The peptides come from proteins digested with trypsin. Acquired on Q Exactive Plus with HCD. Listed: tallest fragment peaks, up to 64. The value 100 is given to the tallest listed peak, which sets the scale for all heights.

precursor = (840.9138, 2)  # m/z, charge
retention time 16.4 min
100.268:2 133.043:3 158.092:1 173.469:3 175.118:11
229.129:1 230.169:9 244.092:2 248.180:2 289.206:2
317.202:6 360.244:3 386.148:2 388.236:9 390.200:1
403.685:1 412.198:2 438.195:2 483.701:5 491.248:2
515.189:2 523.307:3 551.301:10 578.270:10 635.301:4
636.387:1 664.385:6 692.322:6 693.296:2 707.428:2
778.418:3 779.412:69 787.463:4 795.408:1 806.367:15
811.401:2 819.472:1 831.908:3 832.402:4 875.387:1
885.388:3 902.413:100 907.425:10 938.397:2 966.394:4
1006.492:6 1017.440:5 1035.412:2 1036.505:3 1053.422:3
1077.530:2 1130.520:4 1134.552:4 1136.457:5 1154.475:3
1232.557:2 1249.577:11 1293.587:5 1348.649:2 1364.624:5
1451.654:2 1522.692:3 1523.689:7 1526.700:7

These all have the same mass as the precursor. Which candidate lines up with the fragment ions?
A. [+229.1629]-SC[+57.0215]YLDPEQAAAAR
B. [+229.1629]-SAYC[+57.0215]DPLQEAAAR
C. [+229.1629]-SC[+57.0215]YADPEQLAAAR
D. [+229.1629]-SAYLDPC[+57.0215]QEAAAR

D; [+229.1629]-SAYLDPC[+57.0215]QEAAAR.

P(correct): 99%
Explained peaks: 133.043: immonium C(cam); 158.092: y1-NH3; 175.118: y1; 229.129: y2-NH3; 230.169: tag ion; 289.206: a1; 317.202: b1; 360.244: a2; 386.148: int. PC[+57.0215]Q; 388.236: b2; 515.189: int. PC[+57.0215]QE; 523.307: a3; 551.301: b3; 636.387: a4; 664.385: b4; 779.412: b5; 831.908: precursor-H2O++; 832.402: precursor-NH3++; 885.388: y8-NH3; 902.413: y8; 1017.440: y9; 1130.520: y10; 1293.587: b9; 1364.624: b10